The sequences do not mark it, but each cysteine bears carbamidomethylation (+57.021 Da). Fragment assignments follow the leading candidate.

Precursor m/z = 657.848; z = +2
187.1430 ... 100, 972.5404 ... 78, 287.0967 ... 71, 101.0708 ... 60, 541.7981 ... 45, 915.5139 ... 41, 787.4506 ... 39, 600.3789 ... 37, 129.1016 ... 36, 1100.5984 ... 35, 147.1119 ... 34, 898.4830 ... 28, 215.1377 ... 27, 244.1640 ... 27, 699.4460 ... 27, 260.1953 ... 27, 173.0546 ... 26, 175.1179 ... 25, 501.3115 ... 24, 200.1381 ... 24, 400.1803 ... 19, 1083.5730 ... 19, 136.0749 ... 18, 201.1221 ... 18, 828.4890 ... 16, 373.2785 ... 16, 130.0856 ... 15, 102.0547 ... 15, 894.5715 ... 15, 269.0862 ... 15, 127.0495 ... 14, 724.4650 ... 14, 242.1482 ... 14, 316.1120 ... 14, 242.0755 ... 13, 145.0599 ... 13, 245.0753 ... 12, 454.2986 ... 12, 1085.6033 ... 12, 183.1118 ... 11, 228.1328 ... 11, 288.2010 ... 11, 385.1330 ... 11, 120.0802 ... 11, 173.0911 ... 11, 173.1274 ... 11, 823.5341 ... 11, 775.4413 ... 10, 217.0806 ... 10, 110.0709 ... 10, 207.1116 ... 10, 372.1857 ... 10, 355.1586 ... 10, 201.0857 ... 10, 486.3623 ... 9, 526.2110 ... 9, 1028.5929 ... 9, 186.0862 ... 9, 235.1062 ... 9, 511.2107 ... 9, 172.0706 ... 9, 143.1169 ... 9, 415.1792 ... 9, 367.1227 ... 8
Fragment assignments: 147.11: y1; 260.20: y2; 373.28: y3; 486.36: y4; 787.45: y7; 915.51: y8; 1028.59: y9; 173.05: b2; 287.10: b3; 400.18: b4; 129.10: y1-H2O; 130.09: y1-NH3; 898.48: y8-NH3; 269.09: b3-H2O; 511.21: b5-NH3; 145.06: a2; 372.19: a4; 415.18: internal EGDI; 101.07: immonium Q; 102.05: immonium E
Sequences that fit: {"DGNLQEGDIILK": "99%"}
Theoretical neutral mass: 1313.6827 Da
Explained intensity: 37%
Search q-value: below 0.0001
From protein: Tight junction protein 2a (zona occludens 2) (TJP2, A0A671XIC6)
Species: Sparus aurata
Stretches of unproven order: D1-G2, E6-D8
Likely co-fragmented peptide: TLQGSEVVNVLR, 2+, precursor 657.87. Ions: 175.12: y1; 215.14: b2; 288.20: y2; 501.31: y4; 600.38: y5; 699.45: y6; 828.49: y7; 972.54: y9; 1100.60: y10

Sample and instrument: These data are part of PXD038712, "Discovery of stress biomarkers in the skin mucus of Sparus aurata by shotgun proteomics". Sample origin: Sparus aurata. The sample: material: skin mucus; treatment: hypoxia. Proteins were subjected to digestion with trypsin. Spectrometer: Q Exactive.